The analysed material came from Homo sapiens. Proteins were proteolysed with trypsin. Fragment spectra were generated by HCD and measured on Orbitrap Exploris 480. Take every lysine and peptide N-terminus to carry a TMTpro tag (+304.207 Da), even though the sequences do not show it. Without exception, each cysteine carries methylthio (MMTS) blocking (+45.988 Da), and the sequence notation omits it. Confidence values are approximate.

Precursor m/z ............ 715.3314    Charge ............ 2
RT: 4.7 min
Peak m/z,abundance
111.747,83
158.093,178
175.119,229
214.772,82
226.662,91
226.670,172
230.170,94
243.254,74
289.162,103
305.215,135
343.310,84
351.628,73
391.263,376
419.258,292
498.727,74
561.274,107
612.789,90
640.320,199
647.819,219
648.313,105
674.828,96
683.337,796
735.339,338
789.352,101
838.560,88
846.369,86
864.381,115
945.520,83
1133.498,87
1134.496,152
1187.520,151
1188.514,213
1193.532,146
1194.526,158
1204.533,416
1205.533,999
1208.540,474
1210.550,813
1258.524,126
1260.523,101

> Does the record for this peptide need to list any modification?
Yes. To report: oxidation on M2.

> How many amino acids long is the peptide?
Residue count: 11.

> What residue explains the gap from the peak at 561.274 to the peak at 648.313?
The gap comes to 87.039. The residue that fits is serine (S), residue mass 87.032.

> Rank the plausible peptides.
NM(ox)ESSGSQGGR
Confidence: 99%
Close rivals: -

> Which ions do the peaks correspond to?
158.093  y_1-NH3
175.119  y_1
289.162  y_3
305.215  tag ion
391.263  a_1
419.258  b_1
561.274  y_6
648.313  y_7
683.337  parent-CH4SO++
735.339  y_8
846.369  y_9-H2O
864.381  y_9

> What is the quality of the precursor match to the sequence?
m/z calculated: 715.3367. Resulting error: -7.4 ppm.